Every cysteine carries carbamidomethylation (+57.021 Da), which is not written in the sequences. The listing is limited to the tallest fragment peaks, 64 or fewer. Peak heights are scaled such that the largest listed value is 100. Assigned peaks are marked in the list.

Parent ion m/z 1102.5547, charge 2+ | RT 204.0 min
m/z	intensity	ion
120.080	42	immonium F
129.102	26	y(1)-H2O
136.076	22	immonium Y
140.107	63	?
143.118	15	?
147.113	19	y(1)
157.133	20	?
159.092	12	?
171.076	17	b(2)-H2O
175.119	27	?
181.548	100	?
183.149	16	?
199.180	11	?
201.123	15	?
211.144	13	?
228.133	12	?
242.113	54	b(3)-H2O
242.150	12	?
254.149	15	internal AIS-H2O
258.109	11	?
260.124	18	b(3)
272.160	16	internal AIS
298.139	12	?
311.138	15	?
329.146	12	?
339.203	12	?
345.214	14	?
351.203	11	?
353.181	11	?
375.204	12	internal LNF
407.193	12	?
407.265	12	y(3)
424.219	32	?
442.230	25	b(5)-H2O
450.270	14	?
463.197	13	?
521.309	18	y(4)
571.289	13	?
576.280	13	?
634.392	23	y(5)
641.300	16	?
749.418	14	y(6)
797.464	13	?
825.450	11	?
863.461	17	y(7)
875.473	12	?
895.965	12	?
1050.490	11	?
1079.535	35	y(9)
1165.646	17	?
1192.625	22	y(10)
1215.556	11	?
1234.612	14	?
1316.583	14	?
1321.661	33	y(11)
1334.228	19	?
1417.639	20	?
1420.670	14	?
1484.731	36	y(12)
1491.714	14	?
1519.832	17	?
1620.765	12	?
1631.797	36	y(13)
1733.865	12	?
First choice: STAISLFYELSENDLNFIK, probability 99%
Chemical formula: C101H154N22O33
Backbone bonds with an ion: 12 of 18
Protein match: Elongation factor 2 (EEF2, P13639)
Species: Homo sapiens

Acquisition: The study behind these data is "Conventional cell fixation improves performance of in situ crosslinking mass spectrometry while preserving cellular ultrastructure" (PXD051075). Species in the dataset: Escherichia coli and Homo sapiens. Recorded for this sample: strain: A549; material: cells; treatment: 4% formaldehyde fixation; dose: 1 mM labeling reagent; time: 30 min labeling; medium: Ham's F-12K with 10% FBS. The enzyme used for digestion was trypsin. Instrument used: Orbitrap Eclipse. Fragmentation used: HCD.